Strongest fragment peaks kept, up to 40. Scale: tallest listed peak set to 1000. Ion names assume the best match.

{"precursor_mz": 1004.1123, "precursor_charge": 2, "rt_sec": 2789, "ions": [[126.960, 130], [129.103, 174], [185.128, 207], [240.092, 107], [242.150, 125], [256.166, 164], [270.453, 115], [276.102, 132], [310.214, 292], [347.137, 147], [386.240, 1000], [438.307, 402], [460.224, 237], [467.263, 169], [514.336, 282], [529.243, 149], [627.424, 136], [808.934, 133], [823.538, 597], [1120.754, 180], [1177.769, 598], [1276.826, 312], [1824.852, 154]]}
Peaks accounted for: 129.103: y1-H2O; 185.128: b2; 242.150: GIA internal; 256.166: b3; 276.102: AM(ox)G internal; 310.214: LPV internal; 347.137: AM(ox)GA internal; 386.240: y4; 438.307: PVLK internal; 460.224: b5; 467.263: b6-CH4SO; 514.336: y5; 627.424: y6; 823.538: y8; 1120.754: y11; 1177.769: y12; 1276.826: y13
Candidate sequences: {"ALAM(ox)GASLVGIALPVLKPAAK": "secure, 99%"}
PTMs: oxidation on M4
Theoretical neutral mass: 2006.1962 Da
Error: +6.9 ppm
Matched intensity: 87%
Bonds covered: 10 of 20
Precursor neutral mass: 2006.210 Da
Residues the ladder does not order: A1-L2, M4-G5, A6-L8, I11-L13, P14-V15, P18-K21

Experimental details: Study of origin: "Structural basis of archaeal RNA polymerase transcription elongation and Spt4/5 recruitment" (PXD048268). organism=Pyrococcus furiosus. Sample details: material: His-tag affinity eluate from cell lysate; genotype: His-tagged rpoD (RNA polymerase subunit D); treatment: pulldown bait: His-tagged RNA polymerase; time: 12 hours growth; medium: half-strength SME with yeast extract, peptone, pyruvate; setting: 95 °C, anaerobic. Cleaved with trypsin. Instrument for these spectra: Q Exactive HF.